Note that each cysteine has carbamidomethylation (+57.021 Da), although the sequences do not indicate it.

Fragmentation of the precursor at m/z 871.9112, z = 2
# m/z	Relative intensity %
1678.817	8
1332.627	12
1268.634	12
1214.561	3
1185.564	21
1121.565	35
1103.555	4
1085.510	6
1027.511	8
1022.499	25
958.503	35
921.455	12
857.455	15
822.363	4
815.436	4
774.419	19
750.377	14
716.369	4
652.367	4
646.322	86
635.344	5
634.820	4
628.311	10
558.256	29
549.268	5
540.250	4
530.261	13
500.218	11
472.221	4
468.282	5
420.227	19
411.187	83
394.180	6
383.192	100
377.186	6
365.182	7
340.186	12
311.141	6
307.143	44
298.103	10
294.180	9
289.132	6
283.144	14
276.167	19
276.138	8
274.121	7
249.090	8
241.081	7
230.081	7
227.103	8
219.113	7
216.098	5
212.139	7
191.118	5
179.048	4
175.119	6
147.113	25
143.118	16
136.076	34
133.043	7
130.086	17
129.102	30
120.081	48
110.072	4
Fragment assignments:
- 147.113: y1 +K
- 307.143: y2 +C
- 420.227: y3 +L
- 549.268: y4 +E
- 646.322: y5 +P
- 774.419: y6 +K
- 921.455: y7 +M(+15.99)
- 1022.499: y8 +T
- 1185.564: y9 +Y
- 1332.627: y10 +F
- 241.081: b2 +(-17.03)-QE
- 298.103: b3 +G
- 411.187: b4 +L
- 558.256: b5 +F
- 822.363: b7 +YT
- 129.102: y1-H2O
- 130.086: y1-NH3
- 289.132: y2-H2O
- 628.311: y5-H2O
- 857.455: y7-CH4SO
- 958.503: y8-CH4SO
- 1121.565: y9-CH4SO
- 1268.634: y10-CH4SO
- 540.250: b5-H2O
- 383.192: a4
- 530.261: a5
- 227.103: PE internal
- 249.090: TM(+15.99) internal
- 274.121: LC internal
- 276.138: M(+15.99)K internal
- 283.144: FY-CO internal
- 311.141: FY internal
- 340.186: PEL internal
- 377.186: TM(+15.99)K internal
- 468.282: KPEL internal
- 500.218: PELC internal
- 120.081: imm(F)
- 133.043: imm(C(cam))
- 136.076: imm(Y)
Candidates:
* (-17.03)-QEGLFYTM(+15.99)KPELCK | almost certain, 99%
Formula: C78H119N17O24S2 | Precursor mass error: +1.3 ppm | Intensity explained: 83% | Order not shown by the fragments: Q1-E2

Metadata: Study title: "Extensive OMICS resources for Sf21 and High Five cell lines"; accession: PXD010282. Species listed for the study: Spodoptera frugiperda and Trichoplusia ni. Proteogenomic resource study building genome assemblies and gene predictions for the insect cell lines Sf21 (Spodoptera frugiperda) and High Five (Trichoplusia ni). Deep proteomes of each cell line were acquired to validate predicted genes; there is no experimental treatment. Sample details: strain: Sf21; material: cells; extract: tryptic peptides, high pH reversed-phase prefractionated; method: MaxQuant Andromeda peak list, HCD FTMS. Digestion of the proteins employed trypsin. Where isotope peaks gave a fragment's charge, it was converted to its singly charged m/z.